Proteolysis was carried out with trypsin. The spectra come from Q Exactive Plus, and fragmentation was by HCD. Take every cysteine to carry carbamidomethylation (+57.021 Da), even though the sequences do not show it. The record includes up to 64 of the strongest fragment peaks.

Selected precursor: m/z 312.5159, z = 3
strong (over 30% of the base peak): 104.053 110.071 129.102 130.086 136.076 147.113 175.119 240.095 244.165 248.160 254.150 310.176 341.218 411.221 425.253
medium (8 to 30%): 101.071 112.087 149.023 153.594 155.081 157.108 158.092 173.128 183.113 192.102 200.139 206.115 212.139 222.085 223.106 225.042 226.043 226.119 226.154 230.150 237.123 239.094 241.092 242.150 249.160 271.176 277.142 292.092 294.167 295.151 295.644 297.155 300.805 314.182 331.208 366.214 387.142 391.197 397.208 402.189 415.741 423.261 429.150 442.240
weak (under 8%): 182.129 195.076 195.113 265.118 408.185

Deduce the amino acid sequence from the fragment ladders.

The neutral mass is 934.526 Da for the 3+ precursor at m/z 312.5159.

The y series goes from the C-terminus, and its starting value is water plus a proton (19.018):
y1 147.113: +128.095 = K
y2 310.176: +163.063 = Y
y3 423.261: +113.085 = L/I
Final y -> MH+: 512.27 = an unresolved gap

Take a proton (1.007) as the start and read the b series from the N-terminus:
b2 200.139: +199.132 = a gap, perhaps A + K
b3 314.182: +114.043 = N
b4 442.240: +128.058 = Q

Joining the ladders at b 442.240 and y 423.261: 71.04 = A

Combined: [gap 199.132]NQALYK. These steps give only the mass of each gap. L stands for leucine or isoleucine, which have the same mass.

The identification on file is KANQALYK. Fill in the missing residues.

The gap of 199.132 is KA, calculated 199.132.
The whole peptide comes to 934.524 Da, against 934.526 measured.

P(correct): 99%
Matched peaks:
147.113: y1
136.076: immonium Y
129.102: y1-H2O
130.086: y1-NH3
310.176: y2
314.182: b3
200.139: b2
423.261: y3
183.113: b2-NH3
101.071: immonium Q
442.240: b4
297.155: b3-NH3
182.129: b2-H2O